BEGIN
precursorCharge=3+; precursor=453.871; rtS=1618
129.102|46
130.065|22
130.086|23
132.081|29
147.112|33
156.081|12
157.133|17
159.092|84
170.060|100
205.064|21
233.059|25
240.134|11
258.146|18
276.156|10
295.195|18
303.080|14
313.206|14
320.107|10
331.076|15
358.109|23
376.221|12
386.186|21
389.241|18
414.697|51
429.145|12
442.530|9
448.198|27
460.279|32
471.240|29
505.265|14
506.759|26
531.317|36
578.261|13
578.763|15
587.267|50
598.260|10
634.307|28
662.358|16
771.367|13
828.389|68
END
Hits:
* WC(cm)AIGHEETQK (high, 99%)
Modifications: carboxymethylation on C2; Molecular formula: C58H86N16O20S; Order not fixed by the main ion series: T9-Q10
Fragment annotation: 159.09 is imm(W) | 828.39 is y7 | 414.70 is y7^2 | 587.27 is y10^2 | 129.10 is y1-H2O | 147.11 is y1 | 471.24 is y8^2 | 634.31 is y5 | 448.20 is prec-NH3^3 | 506.76 is y9^2 | 233.06 is internal C(cm)A | 130.09 is y1-NH3 | 205.06 is internal C(cm)A-CO | 386.19 is y6^2 | 258.15 is y2-NH3 | 578.76 is y10-H2O^2+i | 505.27 is y4 | 578.26 is y10-H2O^2 | 771.37 is y6 | 376.22 is y3 | 320.11 is a2

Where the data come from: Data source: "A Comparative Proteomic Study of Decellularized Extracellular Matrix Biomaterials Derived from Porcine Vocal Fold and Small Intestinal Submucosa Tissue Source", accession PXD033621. In terms of species, the sample is from Sus scrofa. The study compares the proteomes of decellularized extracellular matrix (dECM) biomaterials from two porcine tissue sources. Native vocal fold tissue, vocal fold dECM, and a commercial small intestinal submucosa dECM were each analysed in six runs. Recorded for this sample: material: vocal fold; treatment: native (not decellularized). Protein digestion was performed with trypsin. Measurements were performed with Orbitrap Fusion as the instrument.